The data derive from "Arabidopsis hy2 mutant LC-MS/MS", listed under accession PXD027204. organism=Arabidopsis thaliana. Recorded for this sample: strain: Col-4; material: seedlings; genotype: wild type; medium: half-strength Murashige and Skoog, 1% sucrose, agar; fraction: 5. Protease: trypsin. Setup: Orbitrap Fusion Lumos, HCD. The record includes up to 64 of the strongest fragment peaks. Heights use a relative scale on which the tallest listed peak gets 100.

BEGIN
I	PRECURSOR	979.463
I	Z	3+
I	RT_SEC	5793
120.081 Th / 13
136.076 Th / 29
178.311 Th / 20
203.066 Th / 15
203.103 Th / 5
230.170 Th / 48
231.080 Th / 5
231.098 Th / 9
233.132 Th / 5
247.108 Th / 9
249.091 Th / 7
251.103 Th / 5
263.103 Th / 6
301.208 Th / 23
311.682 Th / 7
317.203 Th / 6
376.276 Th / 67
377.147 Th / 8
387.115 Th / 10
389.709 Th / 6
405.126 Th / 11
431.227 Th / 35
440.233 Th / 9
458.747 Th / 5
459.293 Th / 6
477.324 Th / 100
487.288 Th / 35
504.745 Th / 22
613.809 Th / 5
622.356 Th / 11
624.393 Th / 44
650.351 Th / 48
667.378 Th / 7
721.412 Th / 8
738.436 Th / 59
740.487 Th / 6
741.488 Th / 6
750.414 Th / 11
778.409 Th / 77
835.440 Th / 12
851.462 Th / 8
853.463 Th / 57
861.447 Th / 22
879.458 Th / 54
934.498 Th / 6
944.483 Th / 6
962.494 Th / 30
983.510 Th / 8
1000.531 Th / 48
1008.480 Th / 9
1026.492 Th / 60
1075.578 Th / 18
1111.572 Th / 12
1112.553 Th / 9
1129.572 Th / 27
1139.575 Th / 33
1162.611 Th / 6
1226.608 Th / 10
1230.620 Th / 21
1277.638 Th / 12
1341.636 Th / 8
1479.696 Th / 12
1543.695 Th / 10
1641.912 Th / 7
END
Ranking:
1) [TMT6plex]-AWYQTM[Oxidation]ISDSDYTEFDNFTK[TMT6plex] (confident)
Modified residues: a TMT 6/10/11-plex tag on the N-terminus, oxidation on M6 and a TMT 6/10/11-plex tag on K20
Intensity explained: 85%
Observed mass: 2935.367 Da
Fragment matches: 120.081 = imm. F | 136.076 = imm. Y | 203.066 = internal SD | 203.103 = internal TE-CO | 230.170 = cleaved tag | 231.080 = internal TM[Oxidation]-H2O | 231.098 = internal TE | 249.091 = internal TM[Oxidation] | 263.103 = internal FD | 301.208 = b1 | 376.276 = y1 | 377.147 = internal QTM[Oxidation] | 405.126 = internal SDSD | 459.293 = a2 | 477.324 = y2 | 487.288 = b2 | 622.356 = a3 | 624.393 = y3 | 650.351 = b3 | 721.412 = y4-NH3 | 738.436 = y4 | 750.414 = a4 | 778.409 = b4 | 851.462 = a5 | 853.463 = y5 | 861.447 = b5-H2O | 879.458 = b5 | 962.494 = b6-CH4SO | 983.510 = y6-NH3 | 1000.531 = y6 | 1008.480 = b6-H2O | 1026.492 = b6 | 1075.578 = b7-CH4SO | 1111.572 = y7-H2O | 1112.553 = y7-NH3 | 1129.572 = y7 | 1139.575 = b7 | 1162.611 = b8-CH4SO | 1226.608 = b8 | 1230.620 = y8 | 1277.638 = b9-CH4SO | 1341.636 = b9 | 1479.696 = b11-CH4SO | 1543.695 = b11